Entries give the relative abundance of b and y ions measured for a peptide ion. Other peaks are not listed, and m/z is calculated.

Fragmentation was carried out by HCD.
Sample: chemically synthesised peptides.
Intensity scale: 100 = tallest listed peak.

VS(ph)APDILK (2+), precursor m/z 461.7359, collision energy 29
* m=147.113 h=33 <y1>
* m=260.197 h=32 <y2>
* m=267.074 h=12 <b2>
* m=293.184 h=61 <y5^2>
* m=373.281 h=26 <y3>
* m=488.308 h=8 <y4>
* m=585.361 h=100 <y5>
* m=656.398 h=48 <y6>
* m=823.396 h=28 <y7>

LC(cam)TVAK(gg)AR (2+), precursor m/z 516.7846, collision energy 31
* m=175.119 h=10 <y1>
* m=246.156 h=6 <y2>
* m=274.122 h=20 <b2>
* m=375.170 h=8 <b3>
* m=380.227 h=3 <y6^2>
* m=460.243 h=10 <y7^2>
* m=488.294 h=12 <y3>
* m=559.331 h=41 <y4>
* m=658.399 h=37 <y5>
* m=759.447 h=100 <y6>
* m=919.478 h=17 <y7>

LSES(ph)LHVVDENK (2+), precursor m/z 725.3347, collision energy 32
* m=147.113 h=54 <y1>
* m=261.156 h=79 <y2>
* m=390.198 h=49 <y3>
* m=420.714 h=31 <y7^2>
* m=477.256 h=9 <y8^2>
* m=505.225 h=61 <y4>
* m=604.294 h=80 <y5>
* m=703.362 h=99 <y6>
* m=840.421 h=100 <y7>
* m=953.505 h=15 <y8>
* m=1120.503 h=14 <y9>

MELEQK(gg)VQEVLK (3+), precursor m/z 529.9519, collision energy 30
* m=147.113 h=54 <y1>
* m=260.197 h=39 <y2>
* m=261.090 h=87 <b2>
* m=308.687 h=4 <y5^2>
* m=359.265 h=13 <y3>
* m=374.174 h=17 <b3>
* m=437.210 h=6 <b6^2>
* m=479.290 h=17 <y7^2>
* m=488.308 h=34 <y4>
* m=503.217 h=14 <b4>
* m=543.319 h=25 <y8^2>
* m=607.841 h=21 <y9^2>
* m=616.366 h=100 <y5>
* m=631.276 h=11 <b5>
* m=664.383 h=84 <y10^2>
* m=715.435 h=81 <y6>
* m=728.904 h=40 <y11^2>
* m=873.413 h=14 <b6>
* m=957.573 h=27 <y7>
* m=972.482 h=7 <b7>
* m=1085.631 h=15 <y8>
* m=1214.674 h=8 <y9>

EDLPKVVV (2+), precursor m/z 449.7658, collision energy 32
* m=118.086 h=100 <y1>
* m=217.155 h=24 <y2>
* m=245.077 h=76 <b2>
* m=271.189 h=30 <y5^2>
* m=316.223 h=3 <y3>
* m=358.161 h=4 <b3>
* m=444.318 h=20 <y4>
* m=541.371 h=100 <y5>
* m=583.309 h=5 <b5>
* m=654.455 h=9 <y6>
* m=682.377 h=36 <b6>
* m=781.445 h=11 <b7>

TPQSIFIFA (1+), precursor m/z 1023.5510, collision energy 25
* m=199.108 h=2 <b2>
* m=237.123 h=2 <y2>
* m=327.166 h=7 <b3>
* m=414.198 h=25 <b4>
* m=497.276 h=3 <y4>
* m=527.282 h=49 <b5>
* m=674.351 h=96 <b6>
* m=697.392 h=2 <y6>
* m=787.435 h=100 <b7>
* m=825.451 h=2 <y7>
* m=922.503 h=4 <y8>
* m=934.503 h=29 <b8>

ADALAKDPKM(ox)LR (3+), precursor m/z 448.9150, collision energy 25
* m=187.071 h=3 <b2>
* m=258.108 h=3 <b3>
* m=330.697 h=100 <y5^2>
* m=371.193 h=1 <b4>
* m=435.238 h=3 <y3>
* m=442.230 h=2 <b5>
* m=452.258 h=1 <y7^2>
* m=487.776 h=5 <y8^2>
* m=544.318 h=4 <y9^2>
* m=563.333 h=2 <y4>
* m=579.837 h=7 <y10^2>
* m=637.350 h=3 <y11^2>
* m=660.386 h=1 <y5>
* m=685.352 h=20 <b7>

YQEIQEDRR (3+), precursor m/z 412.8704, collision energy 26
* m=166.114 h=6 <y2^2>
* m=175.119 h=4 <y1>
* m=223.627 h=4 <y3^2>
* m=292.129 h=9 <b2>
* m=331.220 h=13 <y2>
* m=352.178 h=5 <y5^2>
* m=408.720 h=17 <y6^2>
* m=421.172 h=2 <b3>
* m=473.241 h=100 <y7^2>
* m=537.270 h=63 <y8^2>

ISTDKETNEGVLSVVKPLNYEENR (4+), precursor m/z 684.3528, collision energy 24
* m=201.123 h=13 <b2>
* m=289.162 h=3 <y2>
* m=355.659 h=1 <y5^2>
* m=418.204 h=3 <y3>
* m=509.738 h=3 <b9^2>
* m=517.749 h=5 <y8^2>
* m=520.951 h=8 <y13^3>
* m=538.249 h=21 <b10^2>
* m=547.247 h=4 <y4>
* m=581.796 h=10 <y9^2>
* m=587.783 h=16 <b11^2>
* m=631.330 h=27 <y10^2>
* m=644.325 h=5 <b12^2>
* m=674.336 h=2 <b6>
* m=680.865 h=27 <y11^2>
* m=687.841 h=3 <b13^2>
* m=710.310 h=3 <y5>
* m=724.381 h=100 <y12^2>
* m=773.404 h=2 <y20^3>
* m=775.383 h=1 <b7>
* m=780.923 h=85 <y13^2>
* m=811.747 h=1 <y21^3>
* m=824.353 h=2 <y6>
* m=830.457 h=7 <y14^2>
* m=845.429 h=15 <y22^3>
* m=858.968 h=12 <y15^2>
* m=874.440 h=17 <y23^3>
* m=889.426 h=2 <b8>
* m=923.489 h=1 <y16^2>
* m=1013.047 h=1 <b19^2>
* m=1018.469 h=3 <b9>
* m=1034.490 h=19 <y8>
* m=1075.490 h=17 <b10>
* m=1162.585 h=2 <y9>
* m=1174.559 h=15 <b11>

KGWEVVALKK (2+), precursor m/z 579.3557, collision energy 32
* m=147.113 h=100 <y1>
* m=186.124 h=18 <b2>
* m=275.208 h=64 <y2>
* m=372.203 h=18 <b3>
* m=388.292 h=29 <y3>
* m=459.329 h=36 <y4>
* m=501.246 h=14 <b4>
* m=515.308 h=14 <y9^2>
* m=558.397 h=25 <y5>
* m=600.314 h=43 <b5>
* m=657.466 h=32 <y6>
* m=699.382 h=46 <b6>
* m=770.420 h=75 <b7>
* m=786.508 h=36 <y7>
* m=883.504 h=75 <b8>
* m=972.588 h=25 <y8>
* m=1011.599 h=29 <b9>
* m=1029.609 h=100 <y9>

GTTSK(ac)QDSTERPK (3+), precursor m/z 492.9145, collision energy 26
* m=159.076 h=13 <b2>
* m=200.637 h=1 <y3^2>
* m=244.166 h=3 <y2>
* m=315.682 h=2 <y5^2>
* m=359.198 h=9 <y6^2>
* m=400.267 h=3 <y3>
* m=416.712 h=3 <y7^2>
* m=480.741 h=7 <y8^2>
* m=529.309 h=6 <y4>
* m=565.794 h=18 <y9^2>
* m=609.310 h=46 <y10^2>
* m=630.357 h=8 <y5>
* m=659.833 h=100 <y11^2>
* m=717.389 h=6 <y6>
* m=832.416 h=6 <y7>
* m=960.474 h=4 <y8>

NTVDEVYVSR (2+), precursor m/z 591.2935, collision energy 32
* m=175.119 h=8 <y1>
* m=216.098 h=26 <b2>
* m=262.151 h=8 <y2>
* m=315.166 h=4 <b3>
* m=361.219 h=8 <y3>
* m=430.193 h=2 <b4>
* m=524.283 h=33 <y4>
* m=559.236 h=1 <b5>
* m=623.351 h=23 <y5>
* m=752.394 h=31 <y6>
* m=867.421 h=100 <y7>
* m=966.489 h=58 <y8>
* m=1067.537 h=2 <y9>

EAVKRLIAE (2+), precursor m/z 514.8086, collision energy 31
* m=148.060 h=69 <y1>
* m=201.087 h=70 <b2>
* m=219.098 h=92 <y2>
* m=300.155 h=10 <b3>
* m=332.182 h=6 <y3>
* m=349.221 h=9 <b6^2>
* m=365.235 h=15 <y6^2>
* m=405.763 h=31 <b7^2>
* m=414.769 h=79 <y7^2>
* m=441.282 h=53 <b8^2>
* m=445.266 h=2 <y4>
* m=450.287 h=100 <y8^2>
* m=584.352 h=10 <b5>
* m=601.367 h=47 <y5>
* m=697.436 h=12 <b6>
* m=729.462 h=75 <y6>
* m=810.520 h=38 <b7>
* m=828.530 h=50 <y7>
* m=881.557 h=16 <b8>
* m=899.567 h=5 <y8>